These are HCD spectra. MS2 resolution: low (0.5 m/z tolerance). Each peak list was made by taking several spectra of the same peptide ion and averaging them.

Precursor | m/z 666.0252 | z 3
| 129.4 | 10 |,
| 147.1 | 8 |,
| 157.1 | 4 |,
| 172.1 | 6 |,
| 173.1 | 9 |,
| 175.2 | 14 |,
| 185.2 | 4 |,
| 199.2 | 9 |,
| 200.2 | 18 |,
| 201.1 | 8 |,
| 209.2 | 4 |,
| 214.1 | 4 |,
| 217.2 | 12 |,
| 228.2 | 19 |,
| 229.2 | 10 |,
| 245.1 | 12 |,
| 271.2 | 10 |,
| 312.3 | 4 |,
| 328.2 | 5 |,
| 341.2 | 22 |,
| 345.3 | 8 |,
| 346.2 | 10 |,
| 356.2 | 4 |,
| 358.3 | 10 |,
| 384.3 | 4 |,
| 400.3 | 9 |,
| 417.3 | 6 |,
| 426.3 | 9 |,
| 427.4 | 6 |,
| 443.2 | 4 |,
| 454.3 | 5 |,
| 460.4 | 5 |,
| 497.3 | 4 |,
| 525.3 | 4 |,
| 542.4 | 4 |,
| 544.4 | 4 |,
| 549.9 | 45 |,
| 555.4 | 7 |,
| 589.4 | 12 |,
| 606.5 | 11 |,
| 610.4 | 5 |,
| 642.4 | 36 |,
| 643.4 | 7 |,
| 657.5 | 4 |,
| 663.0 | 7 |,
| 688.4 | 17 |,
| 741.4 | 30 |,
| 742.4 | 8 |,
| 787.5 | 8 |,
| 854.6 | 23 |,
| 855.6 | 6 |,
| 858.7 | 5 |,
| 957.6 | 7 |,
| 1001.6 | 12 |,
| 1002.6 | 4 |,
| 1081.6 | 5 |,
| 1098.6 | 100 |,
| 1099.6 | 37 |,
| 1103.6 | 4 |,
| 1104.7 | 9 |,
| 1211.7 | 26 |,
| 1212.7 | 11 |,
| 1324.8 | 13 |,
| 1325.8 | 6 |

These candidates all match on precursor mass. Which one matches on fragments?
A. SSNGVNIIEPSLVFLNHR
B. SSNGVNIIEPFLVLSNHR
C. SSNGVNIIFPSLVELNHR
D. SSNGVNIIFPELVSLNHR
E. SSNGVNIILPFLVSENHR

SSNGVNIILPFLVSENHR, candidate E.

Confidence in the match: firm
Matched peaks: [(312.3, "y2"), (426.3, "y3"), (555.4, "y4"), (642.4, "y5"), (741.4, "y6"), (854.6, "y7"), (1001.6, "y8"), (1098.6, "y9"), (549.9, "y9^2"), (1211.7, "y10"), (606.5, "y10^2"), (1324.8, "y11"), (663.0, "y11^2"), (346.2, "b4"), (1081.6, "y9-NH3"), (271.2, "b3-H2O"), (328.2, "b4-H2O"), (542.4, "b6-NH3"), (147.1, "a2"), (417.3, "a5"), (175.2, "y1 or b2"), (643.4, "y5 iso1"), (742.4, "y6 iso1"), (855.6, "y7 iso1"), (1002.6, "y8 iso1"), (1099.6, "y9 iso1"), (1212.7, "y10 iso1"), (1325.8, "y11 iso1")]